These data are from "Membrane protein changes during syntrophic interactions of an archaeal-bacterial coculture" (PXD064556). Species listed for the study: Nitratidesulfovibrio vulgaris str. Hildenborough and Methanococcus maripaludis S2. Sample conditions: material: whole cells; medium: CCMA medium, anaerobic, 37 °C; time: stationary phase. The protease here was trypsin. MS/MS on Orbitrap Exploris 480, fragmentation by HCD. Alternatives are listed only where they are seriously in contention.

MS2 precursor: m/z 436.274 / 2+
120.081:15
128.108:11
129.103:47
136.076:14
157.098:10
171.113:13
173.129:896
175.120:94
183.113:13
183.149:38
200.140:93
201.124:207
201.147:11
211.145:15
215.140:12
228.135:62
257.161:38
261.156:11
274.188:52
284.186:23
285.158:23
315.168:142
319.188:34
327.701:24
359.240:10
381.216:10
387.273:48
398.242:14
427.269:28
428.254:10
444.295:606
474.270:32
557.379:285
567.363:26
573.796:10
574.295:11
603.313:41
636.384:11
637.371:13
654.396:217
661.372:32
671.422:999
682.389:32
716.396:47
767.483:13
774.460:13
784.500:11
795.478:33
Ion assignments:
ion	m/z
y1 +R	175.12
y2 +V	274.19
y3 +I	387.27
y4 +G	444.30
y5 +L	557.38
y6 +N	671.42
y7 +L	784.50
b2 +SL	201.12
b3 +N	315.17
b4 +L	428.25
y2-NH3	257.16
y6-NH3	654.40
y6-NH3^2	327.70
y7-NH3	767.48
b2-H2O	183.11
a2	173.13
precursor-H2O^2	427.27
internal-LG	171.11
internal-LN-CO	200.14
internal-LN	228.14
internal-NLG	285.16
internal-LNLG	398.24
Candidate: SLNLGIVR
How sure: almost certain
Modified residues: none | Molecular formula: C38H70N12O11 | Bonds covered: 7 of 7 | Order not shown by the fragments: none